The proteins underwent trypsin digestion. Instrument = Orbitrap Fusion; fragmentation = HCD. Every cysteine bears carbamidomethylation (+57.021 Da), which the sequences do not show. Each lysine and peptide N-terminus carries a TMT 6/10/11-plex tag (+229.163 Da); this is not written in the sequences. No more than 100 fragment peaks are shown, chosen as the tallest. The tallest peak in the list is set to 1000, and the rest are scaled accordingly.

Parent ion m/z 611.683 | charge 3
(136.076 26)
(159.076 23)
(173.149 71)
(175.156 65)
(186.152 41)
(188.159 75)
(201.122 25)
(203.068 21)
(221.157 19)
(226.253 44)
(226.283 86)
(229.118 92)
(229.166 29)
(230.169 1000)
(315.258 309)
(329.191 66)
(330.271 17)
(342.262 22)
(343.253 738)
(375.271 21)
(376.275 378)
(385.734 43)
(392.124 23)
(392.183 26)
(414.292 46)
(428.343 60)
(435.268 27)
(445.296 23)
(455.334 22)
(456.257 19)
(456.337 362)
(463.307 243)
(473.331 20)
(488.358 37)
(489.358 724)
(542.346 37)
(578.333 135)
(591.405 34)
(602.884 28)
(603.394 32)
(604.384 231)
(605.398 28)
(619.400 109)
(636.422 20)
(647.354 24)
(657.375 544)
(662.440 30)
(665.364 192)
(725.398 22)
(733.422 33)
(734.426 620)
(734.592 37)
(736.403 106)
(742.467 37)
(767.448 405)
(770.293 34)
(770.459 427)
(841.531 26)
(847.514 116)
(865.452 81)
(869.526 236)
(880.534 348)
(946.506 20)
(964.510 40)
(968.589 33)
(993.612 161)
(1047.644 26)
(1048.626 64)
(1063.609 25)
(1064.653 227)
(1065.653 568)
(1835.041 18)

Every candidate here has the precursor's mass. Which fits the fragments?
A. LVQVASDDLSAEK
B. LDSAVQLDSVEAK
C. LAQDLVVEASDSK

C
b and y ions matched to peaks: 2 for A, 2 for B and 14 for C.

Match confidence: secure
What each peak is: 230.17 cleaved tag, 315.26 a1, 343.25 b1, 376.28 y1, 414.29 b2, 445.30 y2-H2O, 463.31 y2, 542.35 b3, 578.33 y3, 647.35 y4-H2O, 657.38 b4, 665.36 y4, 736.40 y5, 742.47 a5, 770.46 b5, 841.53 a6, 865.45 y6, 869.53 b6, 946.51 y7-H2O, 964.51 y7, 968.59 b7